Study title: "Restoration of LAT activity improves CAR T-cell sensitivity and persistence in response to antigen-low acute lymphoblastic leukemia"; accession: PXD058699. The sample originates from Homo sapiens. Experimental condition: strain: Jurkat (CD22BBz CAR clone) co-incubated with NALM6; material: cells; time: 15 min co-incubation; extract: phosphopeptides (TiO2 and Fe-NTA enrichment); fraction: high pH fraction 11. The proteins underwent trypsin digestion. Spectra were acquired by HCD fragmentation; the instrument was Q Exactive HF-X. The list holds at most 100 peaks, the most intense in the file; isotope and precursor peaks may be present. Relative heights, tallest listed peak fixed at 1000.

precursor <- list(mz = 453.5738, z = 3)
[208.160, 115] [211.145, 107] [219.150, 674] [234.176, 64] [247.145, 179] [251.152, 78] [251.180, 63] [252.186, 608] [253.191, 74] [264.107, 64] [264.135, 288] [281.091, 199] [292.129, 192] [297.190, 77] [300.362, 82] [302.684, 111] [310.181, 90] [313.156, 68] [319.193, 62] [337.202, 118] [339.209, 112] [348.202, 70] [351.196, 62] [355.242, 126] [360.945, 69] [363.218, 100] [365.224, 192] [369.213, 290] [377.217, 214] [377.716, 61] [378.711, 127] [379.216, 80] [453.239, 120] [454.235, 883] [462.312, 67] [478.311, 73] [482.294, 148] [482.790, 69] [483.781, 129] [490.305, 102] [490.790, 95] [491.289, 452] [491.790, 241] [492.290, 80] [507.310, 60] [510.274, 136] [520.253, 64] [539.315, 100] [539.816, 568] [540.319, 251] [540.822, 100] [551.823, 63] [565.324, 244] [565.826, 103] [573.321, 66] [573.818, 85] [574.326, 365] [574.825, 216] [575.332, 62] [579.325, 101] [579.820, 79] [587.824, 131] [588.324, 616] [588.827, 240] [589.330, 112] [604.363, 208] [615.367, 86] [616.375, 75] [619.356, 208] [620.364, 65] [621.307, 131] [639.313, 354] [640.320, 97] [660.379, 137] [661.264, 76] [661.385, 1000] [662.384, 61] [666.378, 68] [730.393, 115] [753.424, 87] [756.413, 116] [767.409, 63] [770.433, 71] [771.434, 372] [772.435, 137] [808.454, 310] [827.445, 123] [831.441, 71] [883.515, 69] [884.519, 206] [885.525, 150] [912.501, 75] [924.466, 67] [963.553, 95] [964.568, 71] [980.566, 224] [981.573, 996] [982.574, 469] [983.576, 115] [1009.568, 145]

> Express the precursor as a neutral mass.
1357.700 Da, where the mass equals 3 times (m/z − 1.00728).

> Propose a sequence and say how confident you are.
IS(ph)PPIK(+4)EEETK(+4) (confident, 99%)

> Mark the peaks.
252.186 = y2, 510.274 = y4, 639.313 = y5, 771.434 = y6, 884.519 = y7, 981.573 = y8, 491.289 = y8^2, 539.816 = y9^2, 281.091 = b2, 234.176 = y2-H2O, 363.218 = y3-H2O, 621.307 = y5-H2O, 753.424 = y6-H2O, 963.553 = y8-H2O, 574.326 = y10-H3PO4^2, 377.217 = b4-H3PO4, 490.305 = b5-H3PO4, 831.441 = b7-H2O, 520.253 = internal K(+4)EEE, 730.393 = internal PIK(+4)EEE, 253.191 = y2+i, 491.790 = y8^2+i, 492.290 = y8^2+2i, 540.319 = y9^2+i, 540.822 = y9^2+2i, 574.825 = y10-H3PO4^2+i, 575.332 = y10-H3PO4^2+2i, 640.320 = y5+i, 772.435 = y6+i, 885.525 = y7+i, 982.574 = y8+i, 983.576 = y8+2i

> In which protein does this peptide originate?
Zinc finger CCCH domain-containing protein 14 (ZC3H14, Q6PJT7), residues 408 to 418.

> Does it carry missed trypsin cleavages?
None present.

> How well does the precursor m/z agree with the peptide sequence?
The calculated value is m/z 453.5733, and the resulting error is +1.0 ppm.